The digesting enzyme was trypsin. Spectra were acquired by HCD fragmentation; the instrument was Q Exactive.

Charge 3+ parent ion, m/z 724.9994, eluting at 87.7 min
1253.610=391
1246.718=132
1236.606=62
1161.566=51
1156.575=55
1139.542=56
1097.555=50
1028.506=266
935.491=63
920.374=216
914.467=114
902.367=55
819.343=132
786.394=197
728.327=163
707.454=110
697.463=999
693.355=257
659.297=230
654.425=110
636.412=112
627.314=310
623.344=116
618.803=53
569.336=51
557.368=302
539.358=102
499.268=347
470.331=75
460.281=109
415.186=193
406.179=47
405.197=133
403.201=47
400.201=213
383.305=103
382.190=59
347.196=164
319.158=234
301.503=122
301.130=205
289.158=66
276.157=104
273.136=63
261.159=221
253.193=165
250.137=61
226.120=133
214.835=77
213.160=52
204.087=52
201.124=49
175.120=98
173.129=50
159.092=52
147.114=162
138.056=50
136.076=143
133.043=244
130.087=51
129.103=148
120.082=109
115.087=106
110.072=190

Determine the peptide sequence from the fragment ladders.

The precursor has m/z 724.9994 and charge 3+, which gives a neutral mass of 2171.976 Da.

With water plus a proton (19.018) as the starting point, the y ladder from the C-terminus reads:
y1 147.114: +128.096 = K
y2 276.157: +129.043 = E
y3 347.196: +71.039 = A
y4 460.281: +113.085 = L/I
y5 623.344: +163.063 = Y
y6 786.394: +163.050 = Y
y7 914.467: +128.073 = Q
y8 1028.506: +114.039 = N
y9 1156.575: +128.069 = Q
y10 1253.610: +97.035 = P
Final y -> MH+: 919.37 = an unread stretch

b ladder, starting at 1.007 for a proton, read from the N-terminus:
b2 301.130: +300.123 = perhaps H + Y, or N + W (order unknown)
b3 400.201: +99.071 = V
b4 499.268: +99.067 = V
b5 659.297: +160.029 = C(+57.02)
b6 819.343: +160.046 = C(+57.02)
b7 920.374: +101.031 = T

From these steps alone: <gap 300.123>VVC(cam)C(cam)TPQNQYYLAEK. L is written for L/I.

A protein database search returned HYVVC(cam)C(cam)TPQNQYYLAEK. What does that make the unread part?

HY accounts for the 300.123 gap (calc. 300.122).
Peptide mass: 2171.977 Da (calculated).

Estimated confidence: firm
Assignments: y1 at 147.114, y2 at 276.157, y3 at 347.196, y4 at 460.281, y5 at 623.344, y6 at 786.394, y7 at 914.467, y8 at 1028.506, y9 at 1156.575, y10 at 1253.610, y10++ at 627.314, b2 at 301.130, b3 at 400.201, b4 at 499.268, b4++ at 250.137, b5 at 659.297, b6 at 819.343, b7 at 920.374, y1-H2O at 129.103, y1-NH3 at 130.087, y9-NH3 at 1139.542, y10-NH3 at 1236.606, y10-NH3++ at 618.803, b3-H2O at 382.190, b7-H2O at 902.367, a2 at 273.136, internal-PQ at 226.120, imm. H at 110.072, imm. C(cam) at 133.043, imm. Y at 136.076